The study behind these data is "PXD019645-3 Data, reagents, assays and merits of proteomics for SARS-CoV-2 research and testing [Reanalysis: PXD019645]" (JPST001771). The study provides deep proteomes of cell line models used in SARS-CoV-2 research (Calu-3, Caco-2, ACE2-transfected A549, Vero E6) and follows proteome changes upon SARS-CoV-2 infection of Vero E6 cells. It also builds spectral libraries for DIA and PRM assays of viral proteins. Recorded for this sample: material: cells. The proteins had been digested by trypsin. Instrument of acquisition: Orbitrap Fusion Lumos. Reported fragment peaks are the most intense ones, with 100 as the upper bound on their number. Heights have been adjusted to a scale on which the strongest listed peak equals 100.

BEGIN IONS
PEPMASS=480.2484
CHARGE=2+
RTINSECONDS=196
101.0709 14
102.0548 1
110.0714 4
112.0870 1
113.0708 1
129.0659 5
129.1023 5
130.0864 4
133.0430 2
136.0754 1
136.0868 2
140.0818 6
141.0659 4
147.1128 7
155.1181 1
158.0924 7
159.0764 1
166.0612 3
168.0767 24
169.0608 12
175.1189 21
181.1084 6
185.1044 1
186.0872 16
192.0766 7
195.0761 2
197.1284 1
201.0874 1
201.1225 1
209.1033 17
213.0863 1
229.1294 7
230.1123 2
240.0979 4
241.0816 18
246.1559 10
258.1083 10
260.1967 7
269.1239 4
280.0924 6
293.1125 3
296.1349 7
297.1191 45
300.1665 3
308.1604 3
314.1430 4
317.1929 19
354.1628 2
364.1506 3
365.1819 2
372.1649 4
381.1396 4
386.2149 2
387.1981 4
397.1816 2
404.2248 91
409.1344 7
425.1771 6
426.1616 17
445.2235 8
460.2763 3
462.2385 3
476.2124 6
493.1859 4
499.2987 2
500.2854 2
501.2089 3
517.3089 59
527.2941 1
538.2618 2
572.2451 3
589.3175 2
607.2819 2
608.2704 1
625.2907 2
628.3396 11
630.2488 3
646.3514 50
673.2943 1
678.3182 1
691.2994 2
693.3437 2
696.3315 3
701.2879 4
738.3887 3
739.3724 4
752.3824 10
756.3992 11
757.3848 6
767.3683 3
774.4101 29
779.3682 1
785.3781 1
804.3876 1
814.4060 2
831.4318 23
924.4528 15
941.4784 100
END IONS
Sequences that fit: {"QGQELSAAR": "99%"}
Theoretical neutral mass: 958.4832 Da | Observed mass: 958.482 Da | Residues whose order the peaks leave open: none
Ion assignments:
| m/z | ion |
|---|---|
| 101.07 | a1 |
| 102.05 | imm. E |
| 112.09 | imm. R-NH3 |
| 141.07 | internal SA-H2O |
| 158.09 | a2 |
| 159.08 | internal SA |
| 168.08 | b2-H2O |
| 169.06 | b2-NH3 |
| 175.12 | y1 |
| 186.09 | b2 |
| 201.12 | internal LS |
| 229.13 | y2-NH3 |
| 230.11 | internal SAA |
| 240.10 | internal QE-H2O |
| 246.16 | y2 |
| 258.11 | internal QE |
| 296.13 | b3-H2O |
| 297.12 | b3-NH3 |
| 300.17 | y3-NH3 |
| 314.14 | b3 |
| 317.19 | y3 |
| 386.21 | y4-H2O |
| 387.20 | y4-NH3 |
| 404.22 | y4 |
| 425.18 | b4-H2O |
| 426.16 | b4-NH3 |
| 499.30 | y5-H2O |
| 500.29 | y5-NH3 |
| 517.31 | y5 |
| 538.26 | b5-H2O |
| 625.29 | b6-H2O |
| 628.34 | y6-H2O |
| 646.35 | y6 |
| 696.33 | b7-H2O |
| 756.40 | y7-H2O |
| 757.38 | y7-NH3 |
| 767.37 | b8-H2O |
| 774.41 | y7 |
| 785.38 | b8 |
| 814.41 | y8-NH3 |
| 831.43 | y8 |